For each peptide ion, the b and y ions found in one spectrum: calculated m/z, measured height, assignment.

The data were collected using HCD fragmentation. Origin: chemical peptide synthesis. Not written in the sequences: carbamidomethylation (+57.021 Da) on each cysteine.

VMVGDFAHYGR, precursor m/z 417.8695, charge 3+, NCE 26
(175.119,2) (y1+),
(231.116,21) (b2+),
(232.140,6) (y2+),
(266.635,6) (y4++),
(302.154,3) (y5++),
(330.185,1) (b3+),
(375.688,15) (y6++),
(395.204,14) (y3+),
(433.201,11) (y7++),
(461.712,54) (y8++),
(511.246,100) (y9++),
(532.263,20) (y4+),
(576.766,23) (y10++),
(603.300,16) (y5+),
(750.368,8) (y6+),
(865.395,5) (y7+),
(922.417,23) (y8+),
(1021.485,2) (y9+)

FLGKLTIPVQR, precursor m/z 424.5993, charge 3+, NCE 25
(175.119,3) (y1+),
(250.153,67) (y4++),
(261.160,8) (b2+),
(303.178,10) (y2+),
(306.695,1) (y5++),
(318.181,1) (b3+),
(330.708,3) (b6++),
(387.250,1) (b7++),
(402.246,14) (y3+),
(446.276,2) (b4+),
(477.808,1) (y8++),
(499.299,100) (y4+),
(506.319,13) (y9++),
(559.360,3) (b5+),
(562.861,5) (y10++),
(612.383,3) (y5+),
(660.408,26) (b6+),
(713.430,6) (y6+),
(773.492,9) (b7+),
(826.515,5) (y7+)

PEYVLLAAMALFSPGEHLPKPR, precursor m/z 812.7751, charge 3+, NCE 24
(175.119,16) (y1+),
(227.103,54) (b2+),
(272.172,8) (y2+),
(390.166,26) (b3+),
(489.234,41) (b4+),
(515.793,12) (y9++),
(602.318,33) (b5+),
(715.403,26) (b6+),
(724.904,25) (y13++),
(786.440,26) (b7+),
(790.424,29) (y14++),
(825.943,53) (y15++),
(857.477,17) (b8+),
(861.461,100) (y16++),
(918.003,60) (y17++),
(974.545,52) (y18++),
(1024.080,23) (y19++),
(1105.611,51) (y20++),
(1170.133,16) (y21++)

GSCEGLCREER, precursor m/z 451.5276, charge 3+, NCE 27
(145.061,12) (b2+),
(175.119,4) (y1+),
(295.156,2) (y4++),
(304.162,8) (y2+),
(305.091,2) (b3+),
(375.172,6) (y5++),
(431.714,5) (y6++),
(434.134,1) (b4+),
(460.224,68) (y7++),
(524.746,75) (y8++),
(589.305,1) (y4+),
(604.761,100) (y9++),
(648.277,1) (y10++)

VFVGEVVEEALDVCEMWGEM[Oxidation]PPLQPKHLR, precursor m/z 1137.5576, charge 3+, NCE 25
(175.119,15) (y1+),
(247.144,100) (b2+),
(288.203,7) (y2+),
(346.213,14) (b3+),
(403.234,8) (b4+),
(425.262,7) (y3+),
(532.277,51) (b5+),
(543.333,17) (y9++),
(631.345,42) (b6+),
(650.410,20) (y5+),
(709.882,5) (y12++),
(730.413,12) (b7+),
(859.456,10) (b8+),
(932.964,5) (y15++),
(1012.979,14) (y16++),
(1059.536,15) (b10+),
(1062.513,18) (y17++),
(1085.658,31) (y9+),
(1120.026,20) (y18++),
(1176.568,34) (y19++),
(1212.087,25) (y20++),
(1276.608,30) (y21++),
(1341.130,50) (y22++),
(1386.715,10) (b13+),
(1390.664,67) (y23++),
(1418.757,9) (y12+),
(1533.230,39) (y26++),
(1582.764,17) (y27++),
(1864.920,5) (y15+)

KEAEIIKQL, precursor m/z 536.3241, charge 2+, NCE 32
(132.102,8) (y1+),
(258.145,17) (b2+),
(260.160,46) (y2+),
(329.182,11) (b3+),
(372.237,2) (y6++),
(388.255,56) (y3+),
(406.747,5) (b7++),
(458.225,19) (b4+),
(470.777,54) (b8++),
(501.340,21) (y4+),
(571.309,68) (b5+),
(614.424,9) (y5+),
(684.393,100) (b6+),
(743.466,6) (y6+),
(812.488,71) (b7+),
(814.503,25) (y7+),
(940.546,4) (b8+),
(943.546,17) (y8+)

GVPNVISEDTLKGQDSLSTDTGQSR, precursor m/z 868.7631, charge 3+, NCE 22
(157.097,7) (b2+),
(467.261,29) (b5+),
(548.279,8) (y5+),
(580.345,8) (b6+),
(663.306,7) (y6+),
(676.308,7) (y13++),
(740.355,9) (y14++),
(764.353,22) (y7+),
(777.394,10) (b15++),
(847.421,21) (y16++),
(851.385,57) (y8+),
(877.452,11) (b17++),
(1012.972,78) (y19++),
(1029.005,9) (b20++),
(1069.514,100) (y20++),
(1176.070,12) (y22++),
(1224.596,56) (y23++)